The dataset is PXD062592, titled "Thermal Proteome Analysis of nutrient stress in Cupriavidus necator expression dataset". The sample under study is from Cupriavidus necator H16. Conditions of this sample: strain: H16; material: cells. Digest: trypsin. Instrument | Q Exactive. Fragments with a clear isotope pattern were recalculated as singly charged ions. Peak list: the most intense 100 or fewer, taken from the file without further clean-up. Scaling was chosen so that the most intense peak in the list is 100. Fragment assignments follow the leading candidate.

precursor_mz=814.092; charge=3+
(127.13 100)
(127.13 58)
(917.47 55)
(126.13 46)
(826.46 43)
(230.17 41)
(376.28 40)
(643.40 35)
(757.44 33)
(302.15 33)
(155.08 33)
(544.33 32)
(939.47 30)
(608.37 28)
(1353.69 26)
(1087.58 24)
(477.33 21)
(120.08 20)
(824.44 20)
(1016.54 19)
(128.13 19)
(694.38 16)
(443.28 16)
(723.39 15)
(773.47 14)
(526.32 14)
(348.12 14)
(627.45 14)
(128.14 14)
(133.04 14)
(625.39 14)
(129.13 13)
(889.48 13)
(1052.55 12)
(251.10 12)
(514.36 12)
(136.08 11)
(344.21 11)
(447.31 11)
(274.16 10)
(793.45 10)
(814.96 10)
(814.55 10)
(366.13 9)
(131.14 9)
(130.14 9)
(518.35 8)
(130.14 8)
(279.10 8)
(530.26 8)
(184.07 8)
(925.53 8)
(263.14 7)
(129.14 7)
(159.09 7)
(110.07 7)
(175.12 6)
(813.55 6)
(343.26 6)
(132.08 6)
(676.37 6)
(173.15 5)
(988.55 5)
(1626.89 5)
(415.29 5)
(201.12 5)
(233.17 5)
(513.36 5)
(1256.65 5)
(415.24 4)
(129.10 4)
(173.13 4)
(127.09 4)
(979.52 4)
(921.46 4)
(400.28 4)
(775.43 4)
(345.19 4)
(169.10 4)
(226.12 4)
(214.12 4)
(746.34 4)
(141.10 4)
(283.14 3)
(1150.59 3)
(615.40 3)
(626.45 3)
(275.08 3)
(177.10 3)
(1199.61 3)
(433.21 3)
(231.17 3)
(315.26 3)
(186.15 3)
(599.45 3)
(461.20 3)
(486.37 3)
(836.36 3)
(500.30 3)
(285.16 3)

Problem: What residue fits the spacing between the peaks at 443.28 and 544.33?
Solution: The observed gap, 101.05, agrees with the residue mass of threonine (T), 101.05.

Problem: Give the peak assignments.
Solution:
y1 +K[+229.1629] 376.28
y2 +T 477.33
y3 +M 608.37
y4 +D 723.39
y5 +T 824.44
y6 +D 939.47
y7 +I 1052.55
y8 +F 1199.61
y9 +G 1256.65
y10 +P 1353.69
b1 +[+229.1629]-N 344.21
b2 +V 443.28
b3 +T 544.33
b4 +V 643.40
b5 +N 757.44
b6 +C[+57.0215] 917.47
b7 +V 1016.54
b8 +A 1087.58
y6-H2O 921.46
b3-H2O 526.32
b4-H2O 625.39
a2 415.29
a4 615.40
a6 889.48
a7 988.55
int. PG-CO 127.09
int. AP-CO 141.10
int. PG 155.08
int. AP 169.10
int. VT-CO 173.13
int. VT 201.12
int. VN 214.12
int. APG 226.12
int. NC[+57.0215] 275.08
int. PGF 302.15
int. TDM 348.12
int. PGFI 415.24
int. GFID 433.21
int. PGFID 530.26
Imm-F 120.08
Imm-C(cam) 133.04
intact tag 230.17
tag reporter 126.13
tag reporter 127.13
tag reporter 127.13
tag reporter 128.13
tag reporter 128.14
tag reporter 129.13
tag reporter 129.14
tag reporter 130.14
tag reporter 130.14
tag reporter 131.14
intact tag isotope 231.17

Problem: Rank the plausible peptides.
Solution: [+229.1629]-NVTVNC[+57.0215]VAPGFIDTDMTK[+229.1629]
ID confidence: secure
Alternative assignments: none